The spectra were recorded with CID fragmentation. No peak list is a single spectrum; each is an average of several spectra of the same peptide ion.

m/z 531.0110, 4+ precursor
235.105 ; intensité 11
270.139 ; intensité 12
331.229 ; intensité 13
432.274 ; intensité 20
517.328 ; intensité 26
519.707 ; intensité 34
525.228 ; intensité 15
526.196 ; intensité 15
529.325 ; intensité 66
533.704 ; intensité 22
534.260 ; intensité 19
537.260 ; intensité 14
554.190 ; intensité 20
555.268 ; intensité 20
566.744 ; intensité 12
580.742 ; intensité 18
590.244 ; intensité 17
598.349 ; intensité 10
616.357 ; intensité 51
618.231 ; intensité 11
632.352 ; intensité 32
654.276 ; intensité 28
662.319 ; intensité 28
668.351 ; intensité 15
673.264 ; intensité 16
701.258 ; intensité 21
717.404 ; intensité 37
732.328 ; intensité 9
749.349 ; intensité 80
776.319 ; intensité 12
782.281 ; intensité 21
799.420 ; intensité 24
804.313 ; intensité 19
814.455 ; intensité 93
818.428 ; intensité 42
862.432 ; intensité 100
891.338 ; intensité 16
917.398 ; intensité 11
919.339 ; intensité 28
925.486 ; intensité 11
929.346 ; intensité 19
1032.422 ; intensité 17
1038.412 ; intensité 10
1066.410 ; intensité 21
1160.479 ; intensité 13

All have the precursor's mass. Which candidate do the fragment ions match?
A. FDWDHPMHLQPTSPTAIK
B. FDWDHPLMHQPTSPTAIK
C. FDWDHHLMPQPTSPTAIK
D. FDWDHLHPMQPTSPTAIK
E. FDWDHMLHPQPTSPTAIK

FDWDHPMHLQPTSPTAIK, labeled A. Per candidate, the matched b and y ions number 12 for A, 9 for B, 9 for C, 9 for D and 9 for E.

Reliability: secure
What each peak is: 235.105: a2, 270.139: int(PTA), 331.229: y3, 432.274: y4, 529.325: y5, 533.704: b8^2+, 554.190: int(DWDH), 555.268: int(PTSPTA), 590.244: b9^2+, 598.349: y6-H2O, 616.357: y6, 654.276: b10^2+, 673.264: a5, 701.258: b5, 717.404: y7, 814.455: y8, 925.486: y9-NH3, 929.346: b7, 1038.412: a8, 1066.410: b8